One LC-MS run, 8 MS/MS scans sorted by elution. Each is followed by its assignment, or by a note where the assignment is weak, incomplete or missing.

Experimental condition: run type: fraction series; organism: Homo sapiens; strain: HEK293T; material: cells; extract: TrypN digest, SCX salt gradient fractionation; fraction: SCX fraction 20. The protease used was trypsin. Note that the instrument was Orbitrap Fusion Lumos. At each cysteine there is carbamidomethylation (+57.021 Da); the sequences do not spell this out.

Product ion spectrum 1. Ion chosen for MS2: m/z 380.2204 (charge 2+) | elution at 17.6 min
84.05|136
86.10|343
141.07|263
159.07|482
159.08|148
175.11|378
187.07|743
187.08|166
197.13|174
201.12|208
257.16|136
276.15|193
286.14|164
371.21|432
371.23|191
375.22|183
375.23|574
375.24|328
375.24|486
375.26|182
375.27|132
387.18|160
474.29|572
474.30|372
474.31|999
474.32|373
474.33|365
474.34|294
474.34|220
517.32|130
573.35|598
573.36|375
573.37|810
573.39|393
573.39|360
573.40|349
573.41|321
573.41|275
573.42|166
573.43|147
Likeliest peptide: GEVVTVR [moderate]
Peak labels: 84.05 is E-H2O immonium; 159.07 is a2; 257.16 is y2-NH3; 286.14 is b3; 371.21 is precursor-H2O++; 375.24 is y3; 474.31 is y4; 573.37 is y5

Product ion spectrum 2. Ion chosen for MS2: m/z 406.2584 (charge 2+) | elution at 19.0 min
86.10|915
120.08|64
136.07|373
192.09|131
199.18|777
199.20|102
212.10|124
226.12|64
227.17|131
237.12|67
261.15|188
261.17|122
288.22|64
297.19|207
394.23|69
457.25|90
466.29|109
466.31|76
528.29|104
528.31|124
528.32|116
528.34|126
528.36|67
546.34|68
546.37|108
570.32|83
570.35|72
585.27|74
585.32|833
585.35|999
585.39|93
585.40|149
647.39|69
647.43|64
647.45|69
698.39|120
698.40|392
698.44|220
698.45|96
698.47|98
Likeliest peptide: ILGPGLNK [moderate]
Peak labels: 86.10 is L/I immonium; 199.18 is a2; 212.10 is GPG internal; 227.17 is b2; 261.15 is y2; 528.32 is y5; 585.35 is y6; 647.39 is b7-H2O; 698.40 is y7

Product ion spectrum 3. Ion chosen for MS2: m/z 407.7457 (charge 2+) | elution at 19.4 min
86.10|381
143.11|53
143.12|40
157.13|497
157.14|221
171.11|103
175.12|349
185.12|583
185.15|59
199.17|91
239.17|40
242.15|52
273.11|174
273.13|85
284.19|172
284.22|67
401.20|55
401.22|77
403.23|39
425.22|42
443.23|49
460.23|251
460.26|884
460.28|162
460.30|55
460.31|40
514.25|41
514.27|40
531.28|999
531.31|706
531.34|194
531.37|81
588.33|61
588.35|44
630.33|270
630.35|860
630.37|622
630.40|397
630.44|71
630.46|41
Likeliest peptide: unknown

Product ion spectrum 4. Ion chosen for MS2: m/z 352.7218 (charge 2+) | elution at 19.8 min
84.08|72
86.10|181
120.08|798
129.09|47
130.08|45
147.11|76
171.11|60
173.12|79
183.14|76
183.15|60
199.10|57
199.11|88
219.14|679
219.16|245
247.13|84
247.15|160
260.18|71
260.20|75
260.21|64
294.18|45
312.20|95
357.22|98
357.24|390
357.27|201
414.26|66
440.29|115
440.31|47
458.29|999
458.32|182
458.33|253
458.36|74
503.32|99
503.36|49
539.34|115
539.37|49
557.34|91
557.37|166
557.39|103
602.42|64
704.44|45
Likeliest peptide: unassigned

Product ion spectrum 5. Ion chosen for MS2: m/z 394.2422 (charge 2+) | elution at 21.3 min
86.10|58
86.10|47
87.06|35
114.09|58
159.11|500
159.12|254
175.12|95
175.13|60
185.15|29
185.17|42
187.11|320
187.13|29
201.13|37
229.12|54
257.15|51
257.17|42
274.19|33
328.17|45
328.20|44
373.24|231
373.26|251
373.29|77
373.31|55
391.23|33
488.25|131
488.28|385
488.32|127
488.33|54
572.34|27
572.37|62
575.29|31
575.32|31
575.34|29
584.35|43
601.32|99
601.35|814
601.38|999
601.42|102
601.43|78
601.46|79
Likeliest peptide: SVLEAIR [low]; or SVLEALR [very low]
Mass alone cannot separate the I and L versions.
Peak labels under the best match: 86.10 is L/I immonium; 159.11 is a2; 175.12 is y1; 187.11 is b2; 488.28 is y4; 584.35 is y5-NH3; 601.35 is y5

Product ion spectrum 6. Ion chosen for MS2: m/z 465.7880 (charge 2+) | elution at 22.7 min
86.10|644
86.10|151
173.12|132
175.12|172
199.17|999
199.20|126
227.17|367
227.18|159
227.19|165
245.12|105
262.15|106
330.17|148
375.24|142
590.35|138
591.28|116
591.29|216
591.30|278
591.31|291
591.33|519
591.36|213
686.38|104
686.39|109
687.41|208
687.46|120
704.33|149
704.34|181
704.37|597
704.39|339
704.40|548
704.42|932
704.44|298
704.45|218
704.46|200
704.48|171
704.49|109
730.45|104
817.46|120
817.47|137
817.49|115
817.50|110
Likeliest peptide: unidentified

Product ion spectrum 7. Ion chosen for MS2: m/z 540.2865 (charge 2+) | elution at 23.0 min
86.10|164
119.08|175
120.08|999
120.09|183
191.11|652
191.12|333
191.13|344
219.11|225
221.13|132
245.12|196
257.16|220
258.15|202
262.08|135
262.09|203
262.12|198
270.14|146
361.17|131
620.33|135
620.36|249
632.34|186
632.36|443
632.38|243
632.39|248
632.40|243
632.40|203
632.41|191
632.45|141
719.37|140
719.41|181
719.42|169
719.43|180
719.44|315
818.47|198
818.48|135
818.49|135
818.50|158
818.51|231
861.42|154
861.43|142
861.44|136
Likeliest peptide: unassigned

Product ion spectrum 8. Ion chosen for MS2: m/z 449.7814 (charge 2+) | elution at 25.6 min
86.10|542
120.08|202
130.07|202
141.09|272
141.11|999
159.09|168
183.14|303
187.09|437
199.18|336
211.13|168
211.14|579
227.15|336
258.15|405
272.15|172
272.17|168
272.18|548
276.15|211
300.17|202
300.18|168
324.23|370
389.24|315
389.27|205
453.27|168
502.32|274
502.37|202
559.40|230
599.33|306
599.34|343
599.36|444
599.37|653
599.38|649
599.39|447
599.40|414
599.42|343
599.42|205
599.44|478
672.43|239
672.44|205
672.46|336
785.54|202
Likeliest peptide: no peptide assigned